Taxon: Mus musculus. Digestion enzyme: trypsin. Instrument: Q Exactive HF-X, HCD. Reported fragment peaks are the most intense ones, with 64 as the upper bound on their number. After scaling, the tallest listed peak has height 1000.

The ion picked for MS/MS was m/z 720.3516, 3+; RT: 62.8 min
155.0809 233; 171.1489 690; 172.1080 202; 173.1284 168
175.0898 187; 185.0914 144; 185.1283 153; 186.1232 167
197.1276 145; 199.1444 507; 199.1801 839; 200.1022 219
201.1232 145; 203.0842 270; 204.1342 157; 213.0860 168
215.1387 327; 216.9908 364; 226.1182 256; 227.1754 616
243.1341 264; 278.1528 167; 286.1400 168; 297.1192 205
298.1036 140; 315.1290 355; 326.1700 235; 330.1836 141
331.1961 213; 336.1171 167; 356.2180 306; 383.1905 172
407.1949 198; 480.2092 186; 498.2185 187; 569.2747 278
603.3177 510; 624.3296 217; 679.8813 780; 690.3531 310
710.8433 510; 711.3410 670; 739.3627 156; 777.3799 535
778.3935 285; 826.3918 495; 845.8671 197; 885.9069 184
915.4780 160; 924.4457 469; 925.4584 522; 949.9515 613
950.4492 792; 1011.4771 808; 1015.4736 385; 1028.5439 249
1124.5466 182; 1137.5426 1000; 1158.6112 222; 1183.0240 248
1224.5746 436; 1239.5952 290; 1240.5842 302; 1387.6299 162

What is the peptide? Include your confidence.
LLELTSDYSPDVSDYKEGK
Confidence: firm, 99%

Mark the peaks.
204.1342 y2 +GK
624.3296 y5 +YKE
739.3627 y6 +D
826.3918 y7 +S
925.4584 y8 +V
1137.5426 y10 +PD
569.2747 y10++
1224.5746 y11 +S
1387.6299 y12 +Y
227.1754 b2 +LL
356.2180 b3 +E
186.1232 y2-H2O
199.1801 a2
407.1949 int DYK

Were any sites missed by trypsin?
1 missed, following K16.

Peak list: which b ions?
b2 and b3.

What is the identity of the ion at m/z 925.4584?
That's y8 at m/z 925.4584, in other words the last 8 residues (VSDYKEGK), charge 1+.

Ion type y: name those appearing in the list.
y2, y5, y6, y7, y8, y10, y11 and y12.